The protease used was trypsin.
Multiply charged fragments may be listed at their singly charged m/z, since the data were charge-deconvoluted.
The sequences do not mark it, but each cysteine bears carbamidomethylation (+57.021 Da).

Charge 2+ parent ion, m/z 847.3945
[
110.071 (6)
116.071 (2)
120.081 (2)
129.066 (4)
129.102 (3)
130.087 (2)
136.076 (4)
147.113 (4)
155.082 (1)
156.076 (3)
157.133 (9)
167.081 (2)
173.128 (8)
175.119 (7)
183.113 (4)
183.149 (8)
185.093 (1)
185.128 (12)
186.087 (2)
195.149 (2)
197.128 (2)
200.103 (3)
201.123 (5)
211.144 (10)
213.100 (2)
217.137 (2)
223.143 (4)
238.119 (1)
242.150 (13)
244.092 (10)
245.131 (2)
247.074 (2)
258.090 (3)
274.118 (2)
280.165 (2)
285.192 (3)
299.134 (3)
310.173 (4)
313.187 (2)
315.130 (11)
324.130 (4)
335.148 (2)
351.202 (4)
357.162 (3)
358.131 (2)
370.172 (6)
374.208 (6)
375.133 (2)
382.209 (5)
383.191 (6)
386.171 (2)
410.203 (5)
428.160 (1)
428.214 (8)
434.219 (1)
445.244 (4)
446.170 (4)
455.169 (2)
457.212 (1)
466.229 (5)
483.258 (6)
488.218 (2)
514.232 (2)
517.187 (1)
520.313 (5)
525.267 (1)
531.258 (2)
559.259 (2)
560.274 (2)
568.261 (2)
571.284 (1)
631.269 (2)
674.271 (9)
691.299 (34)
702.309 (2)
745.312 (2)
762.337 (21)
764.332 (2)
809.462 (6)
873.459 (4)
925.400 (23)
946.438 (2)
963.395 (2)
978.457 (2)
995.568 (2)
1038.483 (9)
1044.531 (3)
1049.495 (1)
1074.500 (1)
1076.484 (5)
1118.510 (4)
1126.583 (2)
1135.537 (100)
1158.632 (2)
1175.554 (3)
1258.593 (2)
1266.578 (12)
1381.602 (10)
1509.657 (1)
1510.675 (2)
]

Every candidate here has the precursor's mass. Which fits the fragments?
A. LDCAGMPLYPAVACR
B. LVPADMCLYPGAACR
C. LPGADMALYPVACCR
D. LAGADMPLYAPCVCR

Best fit: D
How many b and y ions does each candidate match? 4 for A, 2 for B, 6 for C and 16 for D.

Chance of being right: 99%
Ions assigned:
129.066 → int. AG
136.076 → imm(Y)
157.133 → a(2)
175.119 → y(1)
183.149 → int. PL-CO
185.128 → b(2)
200.103 → int. AGA
211.144 → int. PL
242.150 → b(3)
244.092 → int. GAD
247.074 → int. DM
258.090 → int. PC
285.192 → a(4)
313.187 → b(4)
315.130 → int. AGAD
335.148 → y(2)
374.208 → int. PLY
375.133 → int. GADM
410.203 → b(5)-H2O
428.214 → b(5)
434.219 → y(3)
445.244 → int. PLYA
457.212 → int. DMPL
517.187 → int. PCVC
531.258 → a(6)
559.259 → b(6)
674.271 → y(5)-NH3
691.299 → y(5)
745.312 → y(6)-NH3
762.337 → y(6)
925.400 → y(7)
1038.483 → y(8)
1118.510 → y(9)-NH3
1135.537 → y(9)
1266.578 → y(10)
1381.602 → y(11)
1509.657 → y(13)